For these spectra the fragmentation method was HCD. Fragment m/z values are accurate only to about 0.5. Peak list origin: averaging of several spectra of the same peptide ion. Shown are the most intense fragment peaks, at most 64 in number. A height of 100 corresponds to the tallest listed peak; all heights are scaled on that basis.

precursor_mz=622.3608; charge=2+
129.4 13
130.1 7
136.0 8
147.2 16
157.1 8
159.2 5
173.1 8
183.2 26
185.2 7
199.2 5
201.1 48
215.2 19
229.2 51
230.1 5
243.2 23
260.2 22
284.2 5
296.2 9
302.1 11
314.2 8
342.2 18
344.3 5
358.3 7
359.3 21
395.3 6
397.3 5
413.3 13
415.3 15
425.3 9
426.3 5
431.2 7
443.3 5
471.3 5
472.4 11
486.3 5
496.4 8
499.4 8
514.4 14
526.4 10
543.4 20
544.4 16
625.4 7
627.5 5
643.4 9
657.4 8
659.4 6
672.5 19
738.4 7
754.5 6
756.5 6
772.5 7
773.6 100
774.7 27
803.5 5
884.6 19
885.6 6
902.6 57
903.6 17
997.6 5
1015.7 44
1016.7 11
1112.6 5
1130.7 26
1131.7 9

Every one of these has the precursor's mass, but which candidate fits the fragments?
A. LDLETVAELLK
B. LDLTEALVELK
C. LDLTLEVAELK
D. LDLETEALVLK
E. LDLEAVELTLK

D, LDLETEALVLK. b and y ions with a match: 10 for A, 11 for B, 9 for C, 15 for D and 10 for E.

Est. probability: 0.99
Fragment ions:
147.2,y1
201.1,a2
229.2,b2
243.2,y2-NH3
260.2,y2
314.2,a3
342.2,b3
359.3,y3
443.3,a4
471.3,b4
472.4,y4
526.4,y5-NH3
543.4,y5
672.5,y6
754.5,b7-H2O
756.5,y7-NH3
772.5,b7
773.6,y7
774.7,y7 M+1
884.6,y8-H2O
902.6,y8
903.6,y8 M+1
997.6,y9-H2O
1015.7,y9
1016.7,y9 M+1
1112.6,y10-H2O
1130.7,y10
1131.7,y10 M+1